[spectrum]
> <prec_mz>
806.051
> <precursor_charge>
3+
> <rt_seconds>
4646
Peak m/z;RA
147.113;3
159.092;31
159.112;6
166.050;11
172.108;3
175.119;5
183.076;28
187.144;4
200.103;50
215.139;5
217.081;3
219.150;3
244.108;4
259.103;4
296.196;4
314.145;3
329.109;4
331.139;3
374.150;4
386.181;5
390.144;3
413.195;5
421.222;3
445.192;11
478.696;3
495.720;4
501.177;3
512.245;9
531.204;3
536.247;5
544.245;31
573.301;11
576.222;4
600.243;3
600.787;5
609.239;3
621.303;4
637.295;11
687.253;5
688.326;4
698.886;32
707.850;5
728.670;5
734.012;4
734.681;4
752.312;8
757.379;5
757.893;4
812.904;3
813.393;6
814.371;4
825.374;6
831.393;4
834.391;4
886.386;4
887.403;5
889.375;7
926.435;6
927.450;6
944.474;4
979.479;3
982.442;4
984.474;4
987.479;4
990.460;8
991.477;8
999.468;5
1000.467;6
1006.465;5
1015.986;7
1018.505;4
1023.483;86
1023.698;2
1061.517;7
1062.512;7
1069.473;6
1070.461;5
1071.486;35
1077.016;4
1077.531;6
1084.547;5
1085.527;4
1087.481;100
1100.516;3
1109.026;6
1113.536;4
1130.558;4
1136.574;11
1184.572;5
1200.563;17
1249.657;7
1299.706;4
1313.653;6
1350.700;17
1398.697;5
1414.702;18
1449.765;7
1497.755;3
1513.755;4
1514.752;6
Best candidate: AQWGSNMQVTLIPTHDSEVM[Oxidation]R
Est. probability: 99%
Monoisotopic mass: 2415.1311 Da
Intensity explained: 66%
Protein: Microtubule-associated protein 1B (Map1b, P15205)
Organism: Rattus norvegicus
Neutral mass: 2415.131 Da
Fragment annotation:
159.09  imm(W)
172.11  a2
175.12  y1
183.08  b2-NH3
187.14  int(TL-CO)
200.10  b2
215.14  int(TL)
217.08  int(SE)
244.11  int(WG)
259.10  int(GSN)
331.14  int(WGS)
374.15  int(NMQ)
386.18  b3
390.14  int(GSNM)
413.20  y7-CH4SO++
421.22  y3
445.19  y7++
495.72  y8++
512.25  y9-CH4SO++
544.25  y9++
573.30  y5-CH4SO
600.79  y10++
637.30  y5
688.33  y6-CH4SO
707.85  y12++
752.31  y6
757.38  y13++
812.90  y14-NH3++
889.38  y7
926.44  y8-CH4SO
987.48  y17++
1015.99  y18++
1023.48  y9-CH4SO
1069.47  y9-H2O
1070.46  y9-NH3
1087.48  y9
1100.52  y19-NH3++
1109.03  y19++
1136.57  y10-CH4SO
1200.56  y10
1249.66  y11-CH4SO
1313.65  y11
1350.70  y12-CH4SO
1414.70  y12
1449.77  y13-CH4SO
1513.76  y13
1514.75  y13 13C

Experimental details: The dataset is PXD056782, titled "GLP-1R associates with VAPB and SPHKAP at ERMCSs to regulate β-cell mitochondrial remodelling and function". The origin of the sample is Rattus norvegicus. Proteins were subjected to digestion with trypsin. Instrument used: Q Exactive. Fragmentation used: HCD.